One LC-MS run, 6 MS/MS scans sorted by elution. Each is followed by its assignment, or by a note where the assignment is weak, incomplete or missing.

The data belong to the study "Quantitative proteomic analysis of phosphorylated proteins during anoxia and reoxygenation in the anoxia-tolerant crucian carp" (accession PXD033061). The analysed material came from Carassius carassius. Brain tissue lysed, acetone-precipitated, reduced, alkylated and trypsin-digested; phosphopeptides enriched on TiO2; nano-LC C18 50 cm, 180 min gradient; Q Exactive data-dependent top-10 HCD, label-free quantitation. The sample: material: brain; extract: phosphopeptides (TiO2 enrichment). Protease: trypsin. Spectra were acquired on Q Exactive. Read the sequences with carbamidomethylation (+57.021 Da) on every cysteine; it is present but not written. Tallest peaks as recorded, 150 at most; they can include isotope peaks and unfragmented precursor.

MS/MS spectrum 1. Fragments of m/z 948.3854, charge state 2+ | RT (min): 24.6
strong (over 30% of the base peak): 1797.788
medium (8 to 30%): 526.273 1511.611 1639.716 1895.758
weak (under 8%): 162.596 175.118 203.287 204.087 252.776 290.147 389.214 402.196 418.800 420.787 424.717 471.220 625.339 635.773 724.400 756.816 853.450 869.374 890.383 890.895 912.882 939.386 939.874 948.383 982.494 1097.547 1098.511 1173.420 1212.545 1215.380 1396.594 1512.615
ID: SAKDS[+79.9663]DDDEEVVHVDR
Conf.: 99%
Precursor mass error: -1.0 ppm; Neutral mass: 1894.756 Da
Ions assigned: y1 175.118; y2 290.147; y3 389.214; b4 402.196; b5-H3PO4 471.220; y4 526.273; y5 625.339; y6 724.400; y7 853.450; prec-H2O(2+) 939.386; prec-NH3(2+) 939.874; prec(2+) 948.383; y8 982.494; y10 1212.545; y12-H3PO4 1396.594; y13-H3PO4 1511.611; y13-H3PO4 iso1 1512.615; y14-H3PO4 1639.716; prec 1895.758

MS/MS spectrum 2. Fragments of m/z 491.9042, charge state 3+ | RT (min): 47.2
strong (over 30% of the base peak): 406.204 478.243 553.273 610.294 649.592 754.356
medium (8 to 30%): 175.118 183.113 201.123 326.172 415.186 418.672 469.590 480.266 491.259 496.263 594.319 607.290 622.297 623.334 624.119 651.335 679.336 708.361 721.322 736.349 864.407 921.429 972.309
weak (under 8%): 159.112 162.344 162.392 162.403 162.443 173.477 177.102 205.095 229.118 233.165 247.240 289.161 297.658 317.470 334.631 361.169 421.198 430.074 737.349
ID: GRFGGFGGQGFGSSR
Conf.: 90%
Precursor mass error: -0.1 ppm; Neutral mass: 1472.691 Da
Ions assigned: y1 175.118; int FG-CO 177.102; int FG 205.095; b5-H2O(2+) 229.118; y7-NH3(2+) 361.169; y4 406.204; y5 553.273; y6 610.294; a7 651.335; b7 679.336; a8 708.361; y7-NH3 721.322; b8 736.349; prec(2+) 737.349; b9 864.407; b10 921.429

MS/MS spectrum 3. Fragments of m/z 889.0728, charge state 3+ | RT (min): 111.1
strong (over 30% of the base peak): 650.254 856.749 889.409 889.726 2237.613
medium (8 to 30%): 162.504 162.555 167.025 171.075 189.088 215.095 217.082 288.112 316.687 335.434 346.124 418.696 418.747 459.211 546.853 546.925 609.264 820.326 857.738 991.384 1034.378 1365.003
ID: SEELKLGLETNPFTDSKS[+79.9663]PTS[+79.9663]PK
Conf.: 45%
Next best: SEELKLGLETNPFTDS[+79.9663]KSPTS[+79.9663]PK, 5%; other, 50%
Neutral mass: 2664.197 Da
Ions assigned (first sequence): a2 189.088; b2 217.082; b3 346.124; b4 459.211; y5 609.264; y8 991.384

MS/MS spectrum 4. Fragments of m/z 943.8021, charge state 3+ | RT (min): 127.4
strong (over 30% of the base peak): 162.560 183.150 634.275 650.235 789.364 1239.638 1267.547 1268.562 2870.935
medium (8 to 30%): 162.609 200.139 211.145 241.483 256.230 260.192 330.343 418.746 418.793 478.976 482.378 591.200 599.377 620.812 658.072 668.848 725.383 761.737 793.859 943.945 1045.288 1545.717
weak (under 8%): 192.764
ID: LSQDNRVESPIPILPLST[+79.9663]PDAETEK
Conf.: 40%
Next best: LSQDNRVESPIPILPLS[+79.9663]TPDAETEK, 20%; other, 40%
Neutral mass: 2828.384 Da
Ions assigned (first sequence): int PI-CO 183.150; int PI 211.145; y11(2+) 634.275; b12(2+) 668.848; b13(2+) 725.383; y7 789.364; b11 1239.638; y11 1267.547; y11 iso1 1268.562

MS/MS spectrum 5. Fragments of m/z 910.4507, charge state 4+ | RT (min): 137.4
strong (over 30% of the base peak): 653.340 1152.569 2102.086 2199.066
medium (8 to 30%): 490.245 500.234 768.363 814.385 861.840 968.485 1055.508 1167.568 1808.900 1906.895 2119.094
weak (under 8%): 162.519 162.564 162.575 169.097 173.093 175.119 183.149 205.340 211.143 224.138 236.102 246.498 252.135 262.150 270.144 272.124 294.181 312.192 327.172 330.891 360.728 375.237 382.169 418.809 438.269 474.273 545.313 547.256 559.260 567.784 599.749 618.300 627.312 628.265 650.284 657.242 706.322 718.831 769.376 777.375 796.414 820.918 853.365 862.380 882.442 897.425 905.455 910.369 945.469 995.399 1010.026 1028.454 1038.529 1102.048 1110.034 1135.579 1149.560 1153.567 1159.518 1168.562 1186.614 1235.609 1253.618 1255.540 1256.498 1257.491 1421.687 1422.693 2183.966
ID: ESQLSHIKDEPPPLS[+79.9663]PAPLTPATPSSLDPFFSR
Conf.: 90%
Precursor mass error: +0.9 ppm; Neutral mass: 3637.774 Da
Ions assigned: int PA 169.097; int AT 173.093; y1 175.119; int PL-CO 183.149; int PL 211.143; int TPA-H2O 252.135; y2 262.150; int TPA 270.144; int PSS 272.124; int PLT-H2O 294.181; int PLT 312.192; y5(2+) 327.172; int PSSLD 500.234; y10-H2O(2+) 567.784; y11-H2O(2+) 618.300; y11(2+) 627.312; y5 653.340; y6 768.363; b15-H3PO4(2+) 820.918; y8 968.485; b19-H3PO4(2+) 1010.026; b9 1038.529; y9 1055.508; b10-H2O 1149.560; y10 1152.569; y10 iso1 1153.567; b10 1167.568; b10 iso1 1168.562; y11-H2O 1235.609; y11 1253.618; y13 1421.687; y13 iso1 1422.693; b17-H3PO4 1808.900; b17 1906.895

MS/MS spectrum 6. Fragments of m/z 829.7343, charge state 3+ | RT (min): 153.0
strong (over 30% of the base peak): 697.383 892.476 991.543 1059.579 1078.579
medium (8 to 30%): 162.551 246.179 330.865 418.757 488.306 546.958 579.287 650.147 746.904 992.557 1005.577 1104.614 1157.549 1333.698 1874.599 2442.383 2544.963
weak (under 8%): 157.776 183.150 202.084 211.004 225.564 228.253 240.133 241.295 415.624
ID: TKSLDS[+79.9663]DLSDGPISVQEFLEVK
Conf.: 15%
Next best: TKS[+79.9663]LDSDLSDGPISVQEFLEVK, 15%; T[+79.9663]KSLDSDLSDGPISVQEFLEVK, 15%; TKSLDSDLS[+79.9663]DGPISVQEFLEVK, 10%; other, 45%
Neutral mass: 2486.181 Da
Ions assigned (first sequence): y2 246.179; y4 488.306; y7 892.476; y8 991.543; y9 1078.579